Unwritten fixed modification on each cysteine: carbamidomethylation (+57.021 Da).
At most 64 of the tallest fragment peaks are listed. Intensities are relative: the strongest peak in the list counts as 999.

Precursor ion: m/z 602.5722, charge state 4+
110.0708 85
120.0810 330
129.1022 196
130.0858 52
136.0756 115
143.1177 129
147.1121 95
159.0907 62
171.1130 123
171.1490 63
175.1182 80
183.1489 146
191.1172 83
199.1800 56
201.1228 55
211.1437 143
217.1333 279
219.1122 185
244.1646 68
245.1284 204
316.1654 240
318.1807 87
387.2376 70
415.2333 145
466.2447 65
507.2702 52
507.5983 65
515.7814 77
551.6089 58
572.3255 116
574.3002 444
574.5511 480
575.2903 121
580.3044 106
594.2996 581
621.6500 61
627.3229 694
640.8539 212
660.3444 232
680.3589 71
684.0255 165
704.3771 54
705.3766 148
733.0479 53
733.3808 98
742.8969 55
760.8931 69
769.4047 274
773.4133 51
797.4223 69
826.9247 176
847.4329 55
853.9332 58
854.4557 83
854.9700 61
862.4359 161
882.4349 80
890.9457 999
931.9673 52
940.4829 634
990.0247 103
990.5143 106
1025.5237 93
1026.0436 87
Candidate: IPFAVVGADQEHLVNGRCVLGR
Posterior probability: 99%
PTMs: only the fixed ones
Elemental formula: C105H171N33O30S
Bond coverage: 15 of 21
Neutral mass: 2406.260 Da
Matched peaks:
110.0708 85 imm(H)
120.0810 330 imm(F)
129.1022 196 unassigned
130.0858 52 unassigned
136.0756 115 unassigned
143.1177 129 internal AV-CO
147.1121 95 unassigned
159.0907 62 unassigned
171.1130 123 internal AV
171.1490 63 unassigned
175.1182 80 y1
183.1489 146 a2
191.1172 83 internal FA-CO
199.1800 56 unassigned
201.1228 55 unassigned
211.1437 143 b2
217.1333 279 internal PF-CO
219.1122 185 internal FA
244.1646 68 unassigned
245.1284 204 internal PF
316.1654 240 internal PFA
318.1807 87 internal FAV
387.2376 70 unassigned
415.2333 145 internal PFAV
466.2447 65 y8^2+
507.2702 52 y9-NH3^2+
507.5983 65 unassigned
515.7814 77 y9^2+
551.6089 58 y14^3+
572.3255 116 y10^2+
574.3002 444 y21^4+
574.5511 480 y21^4+ isotope
575.2903 121 y15^3+
580.3044 106 unassigned
594.2996 581 y16^3+
621.6500 61 unassigned
627.3229 694 y17^3+
640.8539 212 y11^2+
660.3444 232 y18^3+
680.3589 71 b13-H2O^2+
684.0255 165 y19^3+
704.3771 54 unassigned
705.3766 148 y12^2+
733.0479 53 y20^3+
733.3808 98 y20^3+ isotope
742.8969 55 unassigned
760.8931 69 y13-NH3^2+
769.4047 274 y13^2+
773.4133 51 unassigned
797.4223 69 unassigned
826.9247 176 y14^2+
847.4329 55 unassigned
853.9332 58 y15-NH3^2+
854.4557 83 unassigned
854.9700 61 unassigned
862.4359 161 y15^2+
882.4349 80 y16-NH3^2+
890.9457 999 y16^2+
931.9673 52 y17-NH3^2+
940.4829 634 y17^2+
990.0247 103 y18^2+
990.5143 106 unassigned
1025.5237 93 y19^2+
1026.0436 87 unassigned

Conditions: Sample conditions: run type: standard. Precursors were fragmented using HCD. Source: synthetic peptides.